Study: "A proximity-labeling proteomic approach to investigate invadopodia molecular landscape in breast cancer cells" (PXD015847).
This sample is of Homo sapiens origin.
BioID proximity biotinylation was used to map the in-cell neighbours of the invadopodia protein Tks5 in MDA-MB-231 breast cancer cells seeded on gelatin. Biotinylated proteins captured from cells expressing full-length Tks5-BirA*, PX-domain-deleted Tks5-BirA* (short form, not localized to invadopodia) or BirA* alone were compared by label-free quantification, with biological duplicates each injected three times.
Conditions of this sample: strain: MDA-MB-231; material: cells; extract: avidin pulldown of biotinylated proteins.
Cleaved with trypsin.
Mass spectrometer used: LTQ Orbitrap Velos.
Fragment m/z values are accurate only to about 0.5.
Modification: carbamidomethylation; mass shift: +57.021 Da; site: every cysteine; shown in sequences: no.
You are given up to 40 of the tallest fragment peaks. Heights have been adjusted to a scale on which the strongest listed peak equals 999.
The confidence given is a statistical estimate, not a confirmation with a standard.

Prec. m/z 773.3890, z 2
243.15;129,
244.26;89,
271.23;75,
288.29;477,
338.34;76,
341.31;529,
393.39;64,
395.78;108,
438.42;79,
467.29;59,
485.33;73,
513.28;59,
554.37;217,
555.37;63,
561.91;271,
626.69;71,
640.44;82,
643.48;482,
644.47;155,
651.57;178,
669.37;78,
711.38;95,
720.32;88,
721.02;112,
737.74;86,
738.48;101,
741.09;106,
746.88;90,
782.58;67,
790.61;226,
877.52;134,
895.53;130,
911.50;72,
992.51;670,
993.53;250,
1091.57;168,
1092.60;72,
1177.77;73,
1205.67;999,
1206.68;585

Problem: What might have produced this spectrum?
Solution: FFEARPEDVNPPK
Confidence: confident

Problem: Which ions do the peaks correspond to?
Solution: y2 at 244.26 | y3 at 341.31 | y4-NH3 at 438.42 | a4 at 467.29 | y5 at 554.37 | y5 13C at 555.37 | y10²⁺ at 561.91 | y11²⁺ at 626.69 | y6 at 669.37 | b7 at 877.52 | y8 at 895.53 | b8 at 992.51 | b8 13C at 993.53 | b9 at 1091.57 | b9 13C at 1092.60 | a10 at 1177.77 | b10 at 1205.67 | b10 13C at 1206.68

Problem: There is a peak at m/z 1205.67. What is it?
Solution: You are looking at b10 at m/z 1205.67, which corresponds to the first 10 residues (FFEARPEDVN), charge 1+.

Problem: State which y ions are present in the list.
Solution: y2, y3, y5, y6, y8, y10 and y11.